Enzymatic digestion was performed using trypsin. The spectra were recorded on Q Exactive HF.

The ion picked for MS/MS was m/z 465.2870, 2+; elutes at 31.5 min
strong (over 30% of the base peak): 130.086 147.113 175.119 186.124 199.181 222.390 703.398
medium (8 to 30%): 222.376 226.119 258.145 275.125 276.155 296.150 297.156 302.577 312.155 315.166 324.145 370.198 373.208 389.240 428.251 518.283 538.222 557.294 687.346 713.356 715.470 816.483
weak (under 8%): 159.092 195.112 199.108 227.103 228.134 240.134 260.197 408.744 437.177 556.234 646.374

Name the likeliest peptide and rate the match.
* IIGKEIEK	0.90
* LIGKELEK	0.05
The I/L forms fit the peaks equally well.

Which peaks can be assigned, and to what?
* 147.11 = y1
* 276.16 = y2
* 389.24 = y3
* 518.28 = y4
* 646.37 = y5
* 703.40 = y6
* 816.48 = y7
* 408.74 = y7^2
* 130.09 = y1-NH3
* 258.15 = y2-H2O
* 199.18 = a2
* 186.12 = GK internal
* 297.16 = GKE-H2O internal
* 315.17 = GKE internal
* 428.25 = IGKE internal